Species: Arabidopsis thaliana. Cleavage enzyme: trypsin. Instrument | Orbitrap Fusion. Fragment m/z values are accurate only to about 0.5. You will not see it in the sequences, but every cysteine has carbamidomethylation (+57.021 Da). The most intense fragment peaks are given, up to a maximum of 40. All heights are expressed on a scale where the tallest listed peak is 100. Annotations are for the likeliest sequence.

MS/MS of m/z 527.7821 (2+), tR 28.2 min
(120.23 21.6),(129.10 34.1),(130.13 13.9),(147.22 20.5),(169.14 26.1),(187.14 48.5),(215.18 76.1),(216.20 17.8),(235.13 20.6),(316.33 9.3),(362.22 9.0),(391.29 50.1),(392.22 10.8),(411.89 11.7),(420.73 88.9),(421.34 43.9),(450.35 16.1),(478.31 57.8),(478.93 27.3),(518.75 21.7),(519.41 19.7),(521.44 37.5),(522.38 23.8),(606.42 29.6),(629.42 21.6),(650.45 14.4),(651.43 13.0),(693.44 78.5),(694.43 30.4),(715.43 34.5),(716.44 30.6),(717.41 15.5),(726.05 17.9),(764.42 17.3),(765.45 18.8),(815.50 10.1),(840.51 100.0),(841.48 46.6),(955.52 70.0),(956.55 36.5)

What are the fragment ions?
147.22 is y(1), 391.29 is y(3), 519.41 is y(4), 606.42 is y(5), 693.44 is y(6), 840.51 is y(7), 420.73 is y(7)^2+, 955.52 is y(8), 478.31 is y(8)^2+, 215.18 is b(2), 362.22 is b(3), 129.10 is y(1)-18, 411.89 is y(7)-18^2+, 187.14 is a(2), 518.75 is prec-18^2+, 120.23 is imm. F, 392.22 is y(3) isotope, 694.43 is y(6) isotope, 841.48 is y(7) isotope, 956.55 is y(8) isotope

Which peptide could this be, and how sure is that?
VDFSSKPFK (0.99)